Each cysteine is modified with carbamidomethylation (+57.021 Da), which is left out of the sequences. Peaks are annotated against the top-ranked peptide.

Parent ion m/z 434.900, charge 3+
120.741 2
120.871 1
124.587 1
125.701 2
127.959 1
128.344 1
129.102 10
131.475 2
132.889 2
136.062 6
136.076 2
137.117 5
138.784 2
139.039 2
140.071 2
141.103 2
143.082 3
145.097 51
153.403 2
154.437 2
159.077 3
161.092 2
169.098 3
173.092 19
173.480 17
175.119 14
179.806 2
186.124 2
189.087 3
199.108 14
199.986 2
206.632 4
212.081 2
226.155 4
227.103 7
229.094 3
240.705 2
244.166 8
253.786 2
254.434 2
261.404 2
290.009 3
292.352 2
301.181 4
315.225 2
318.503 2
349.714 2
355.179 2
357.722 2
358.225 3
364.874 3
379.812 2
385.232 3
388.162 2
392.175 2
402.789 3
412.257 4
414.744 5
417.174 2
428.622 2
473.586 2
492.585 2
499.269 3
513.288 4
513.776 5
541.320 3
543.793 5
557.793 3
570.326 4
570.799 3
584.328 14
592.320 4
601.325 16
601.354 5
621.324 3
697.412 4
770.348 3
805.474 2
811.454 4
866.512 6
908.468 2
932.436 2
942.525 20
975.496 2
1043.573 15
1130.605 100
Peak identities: 145.097 (a(2)) | 159.077 (internal-AS) | 161.092 (internal-ST-CO) | 173.092 (b(2)) | 175.119 (y(1)) | 189.087 (internal-ST) | 229.094 (internal-NN) | 301.181 (y(5)(2+)) | 357.722 (y(6)(2+)) | 385.232 (y(3)-NH3) | 414.744 (y(7)(2+)) | 417.174 (internal-STNN) | 513.288 (y(4)-NH3) | 513.776 (y(9)-NH3(2+)) | 584.328 (y(5)-NH3) | 592.320 (y(11)-H2O(2+)) | 601.325 (y(11)(2+)) | 601.354 (y(5)) | 697.412 (y(6)-NH3) | 811.454 (y(7)-NH3) | 942.525 (y(8)) | 1043.573 (y(9)) | 1130.605 (y(10))
Rank 1: TASTNNIAQARR [0.99]
Mods: none
Elemental formula: C51H91N21O19
Calculated monoisotopic mass: 1301.6800 Da
Protein: Guanine nucleotide-binding protein G(I)/G(S)/G(O) subunit gamma-12 (GNG12, Q9UBI6)
Location: 5-16
Species: Homo sapiens
Measured neutral mass: 1301.678 Da

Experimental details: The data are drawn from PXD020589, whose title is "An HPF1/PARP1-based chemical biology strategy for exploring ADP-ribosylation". The sample was sourced from Homo sapiens. The protein sample was treated with trypsin for digestion. Charge deconvolution was applied to those fragments whose charge was readable.